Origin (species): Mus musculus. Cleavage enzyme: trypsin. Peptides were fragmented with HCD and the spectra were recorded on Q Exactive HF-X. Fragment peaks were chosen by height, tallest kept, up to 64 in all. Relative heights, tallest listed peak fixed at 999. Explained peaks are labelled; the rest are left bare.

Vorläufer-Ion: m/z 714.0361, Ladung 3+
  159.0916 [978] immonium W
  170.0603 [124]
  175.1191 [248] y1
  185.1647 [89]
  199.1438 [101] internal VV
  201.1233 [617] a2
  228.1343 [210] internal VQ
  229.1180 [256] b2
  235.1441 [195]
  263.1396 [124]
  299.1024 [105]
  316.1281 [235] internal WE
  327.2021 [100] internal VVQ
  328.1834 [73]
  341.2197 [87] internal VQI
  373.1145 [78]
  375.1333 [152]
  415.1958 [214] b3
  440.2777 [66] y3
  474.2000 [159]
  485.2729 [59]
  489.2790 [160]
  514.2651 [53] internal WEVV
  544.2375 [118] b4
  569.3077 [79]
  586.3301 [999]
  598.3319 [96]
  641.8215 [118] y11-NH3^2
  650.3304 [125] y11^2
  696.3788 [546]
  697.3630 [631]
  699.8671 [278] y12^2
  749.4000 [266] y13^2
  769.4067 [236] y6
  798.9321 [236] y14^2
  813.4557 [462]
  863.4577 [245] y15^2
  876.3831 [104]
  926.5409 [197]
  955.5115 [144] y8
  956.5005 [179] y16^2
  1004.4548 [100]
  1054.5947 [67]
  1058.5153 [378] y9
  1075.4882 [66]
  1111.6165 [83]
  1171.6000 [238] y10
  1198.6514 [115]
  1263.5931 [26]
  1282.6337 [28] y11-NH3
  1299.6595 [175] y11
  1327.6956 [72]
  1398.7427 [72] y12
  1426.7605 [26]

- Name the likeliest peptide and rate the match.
  DLWEVVVQICSVSNQHKR
Certainty: 0.99
Lower-ranked matches: none

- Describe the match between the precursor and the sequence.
  Theory gives m/z 714.0371; the error is then -1.4 ppm.

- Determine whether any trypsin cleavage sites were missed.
  1, C-terminal to K17.

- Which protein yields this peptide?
  Integrator complex subunit 8 (Ints8, Q80V86), residues 716 to 733.

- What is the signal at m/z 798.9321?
  Identity of m/z 798.9321: y14^2 - the last 14 residues (VVVQICSVSNQHKR), charge 2+.